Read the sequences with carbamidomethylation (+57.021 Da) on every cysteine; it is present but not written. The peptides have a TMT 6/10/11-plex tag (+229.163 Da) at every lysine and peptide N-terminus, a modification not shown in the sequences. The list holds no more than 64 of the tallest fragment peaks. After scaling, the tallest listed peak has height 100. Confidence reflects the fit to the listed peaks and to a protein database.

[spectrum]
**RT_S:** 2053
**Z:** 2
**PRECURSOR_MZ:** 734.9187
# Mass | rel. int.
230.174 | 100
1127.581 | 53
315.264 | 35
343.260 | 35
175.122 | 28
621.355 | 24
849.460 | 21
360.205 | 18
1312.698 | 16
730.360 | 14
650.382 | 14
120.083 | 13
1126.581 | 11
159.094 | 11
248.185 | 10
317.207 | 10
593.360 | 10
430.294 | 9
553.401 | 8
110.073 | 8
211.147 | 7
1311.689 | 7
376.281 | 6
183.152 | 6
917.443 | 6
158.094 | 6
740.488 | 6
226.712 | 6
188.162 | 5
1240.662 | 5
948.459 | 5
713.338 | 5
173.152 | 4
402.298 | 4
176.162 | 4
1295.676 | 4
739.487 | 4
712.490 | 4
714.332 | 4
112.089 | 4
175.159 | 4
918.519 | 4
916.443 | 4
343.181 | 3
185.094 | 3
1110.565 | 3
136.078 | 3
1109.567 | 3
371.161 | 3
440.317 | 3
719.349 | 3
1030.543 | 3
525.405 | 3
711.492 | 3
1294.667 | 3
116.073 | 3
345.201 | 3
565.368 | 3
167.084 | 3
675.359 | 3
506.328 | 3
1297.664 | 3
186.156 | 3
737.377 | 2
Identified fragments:
175.12 → y_1 +R
360.21 → y_3 +NA
730.36 → y_7
916.44 → y_8 +W
1126.58 → y_10 +PL
343.26 → b_1 +L
440.32 → b_2 +P
553.40 → b_3 +L
739.49 → b_4 +W
158.09 → y_1-17
343.18 → y_3-17
713.34 → y_7-17
315.26 → a_1
525.41 → a_3
711.49 → a_4
371.16 → internal PSAD
112.09 → imm. R-17
159.09 → imm. W
230.17 → whole tag
714.33 → y_7-17 isotope
Proposed peptide: LPLWPSADNAR (prob. 0.99)
Elemental formula: C64[13C]4H106N17[15N]O18; Cleavages seen: 6 of 10; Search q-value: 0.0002; Precursor neutral mass: 1467.823 Da; Residues whose order the peaks leave open: P5-D8, N9-A10

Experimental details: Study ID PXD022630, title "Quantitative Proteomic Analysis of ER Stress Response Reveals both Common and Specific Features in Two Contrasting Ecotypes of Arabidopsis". Taxonomy: Arabidopsis thaliana. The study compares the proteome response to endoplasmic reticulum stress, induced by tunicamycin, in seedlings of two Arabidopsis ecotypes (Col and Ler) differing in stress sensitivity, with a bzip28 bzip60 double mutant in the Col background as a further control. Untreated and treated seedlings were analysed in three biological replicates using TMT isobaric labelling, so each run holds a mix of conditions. Sample details: material: whole seedlings. Protease for the digest: trypsin. MS2 spectra: HCD, acquired on Q Exactive.